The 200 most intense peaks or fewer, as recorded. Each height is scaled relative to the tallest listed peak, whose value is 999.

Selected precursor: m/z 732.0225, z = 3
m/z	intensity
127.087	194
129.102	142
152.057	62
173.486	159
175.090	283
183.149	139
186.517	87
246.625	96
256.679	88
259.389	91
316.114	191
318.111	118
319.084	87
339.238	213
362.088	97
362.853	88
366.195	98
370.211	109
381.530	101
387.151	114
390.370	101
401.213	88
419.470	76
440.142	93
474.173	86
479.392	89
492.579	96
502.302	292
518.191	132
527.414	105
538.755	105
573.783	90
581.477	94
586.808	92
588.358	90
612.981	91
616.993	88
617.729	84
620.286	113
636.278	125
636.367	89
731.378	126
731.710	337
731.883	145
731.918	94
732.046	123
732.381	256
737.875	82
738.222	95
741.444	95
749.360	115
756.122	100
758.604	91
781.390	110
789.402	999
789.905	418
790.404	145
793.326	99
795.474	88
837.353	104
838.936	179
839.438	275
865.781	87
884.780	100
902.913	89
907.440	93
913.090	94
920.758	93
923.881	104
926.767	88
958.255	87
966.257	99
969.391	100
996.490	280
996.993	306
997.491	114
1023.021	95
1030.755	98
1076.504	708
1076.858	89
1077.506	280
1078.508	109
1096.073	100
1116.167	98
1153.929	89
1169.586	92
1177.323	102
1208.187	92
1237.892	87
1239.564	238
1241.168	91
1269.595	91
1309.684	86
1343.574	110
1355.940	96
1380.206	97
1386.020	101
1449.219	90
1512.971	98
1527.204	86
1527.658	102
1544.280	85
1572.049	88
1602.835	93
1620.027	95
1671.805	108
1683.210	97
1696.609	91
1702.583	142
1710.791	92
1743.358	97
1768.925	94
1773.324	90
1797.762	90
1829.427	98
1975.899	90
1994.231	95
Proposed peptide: AMDEAVPLKYPETLNESMR (confidence 0.90)
Chemical formula: C94H152N24O32S2
Monoisotopic mass: 2193.0446 Da
Precursor error: +0.5 ppm
Matched intensity: 37%
Backbone bonds with an ion: 8 of 18
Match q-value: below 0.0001
Order taken from the database: A1-M2, E4-A5, P7-K9, P11-T13, N15-R19
Assignments: a2 175.090, int DEA 316.114, b3 318.111, int PLK 339.238, int PLKY 502.302, b5 518.191, y9(2+) 538.755, y10(2+) 620.286, y5 636.278, y6 749.360, y13(2+) 789.402, y13(2+)+i 789.905, y13(2+)+2i 790.404, y14(2+) 838.936, y14(2+)+i 839.438, y17(2+) 996.490, y17(2+)+i 996.993, y17(2+)+2i 997.491, y9 1076.504, y9+i 1077.506, y9+2i 1078.508, y10 1239.564

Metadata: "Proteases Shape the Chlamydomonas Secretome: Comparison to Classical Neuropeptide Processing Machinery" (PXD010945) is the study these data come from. The material is from Chlamydomonas reinhardtii. The digestion used trypsin. The instrument in this experiment was Orbitrap Fusion.